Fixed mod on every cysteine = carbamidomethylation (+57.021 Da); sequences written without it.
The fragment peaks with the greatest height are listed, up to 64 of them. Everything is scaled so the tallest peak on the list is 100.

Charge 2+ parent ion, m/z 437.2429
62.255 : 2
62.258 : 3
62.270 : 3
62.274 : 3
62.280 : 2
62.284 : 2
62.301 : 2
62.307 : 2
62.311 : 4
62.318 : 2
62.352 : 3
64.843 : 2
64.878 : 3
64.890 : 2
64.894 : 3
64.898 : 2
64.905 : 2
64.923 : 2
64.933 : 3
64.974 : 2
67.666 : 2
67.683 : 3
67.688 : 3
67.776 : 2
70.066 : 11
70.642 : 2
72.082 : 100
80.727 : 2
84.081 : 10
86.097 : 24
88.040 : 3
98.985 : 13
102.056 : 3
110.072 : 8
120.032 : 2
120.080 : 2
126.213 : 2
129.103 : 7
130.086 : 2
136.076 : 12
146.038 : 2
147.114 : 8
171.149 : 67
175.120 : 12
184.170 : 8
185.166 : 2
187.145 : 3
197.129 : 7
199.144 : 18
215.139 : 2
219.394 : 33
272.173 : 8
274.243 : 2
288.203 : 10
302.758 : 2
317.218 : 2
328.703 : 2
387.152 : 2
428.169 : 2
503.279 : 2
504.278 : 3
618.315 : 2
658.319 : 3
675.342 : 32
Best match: VVGNSELR
Chance of being right: 0.98
Lower-ranked matches: none
Molecular formula: C36H64N12O13
Theoretical neutral mass: 872.4716 Da
Error: -0.4 ppm
Explained intensity: 55%
Backbone bonds with an ion: 5 of 7
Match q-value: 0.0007
Protein match: Apolipophorins (apolpp, Q9V496)
Order taken from the database: S5-E6
Annotation:
imm. V 72.08
imm. L/I 86.10
imm. E 102.06
a2 171.15
y1 175.12
b2 199.14
y2 288.20
y4 504.28
y5 618.32
y6-17 658.32
y6 675.34

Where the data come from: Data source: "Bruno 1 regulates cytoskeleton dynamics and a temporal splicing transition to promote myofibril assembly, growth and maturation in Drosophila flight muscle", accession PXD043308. Source species: Drosophila melanogaster. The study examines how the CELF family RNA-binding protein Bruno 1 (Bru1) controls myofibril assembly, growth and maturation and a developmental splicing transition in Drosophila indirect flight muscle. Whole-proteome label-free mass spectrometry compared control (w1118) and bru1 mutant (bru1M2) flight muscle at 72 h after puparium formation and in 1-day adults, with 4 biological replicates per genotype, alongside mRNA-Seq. Conditions of this sample: material: flight muscle. Protease used: trypsin. MS/MS on Q Exactive HF, fragmentation by HCD.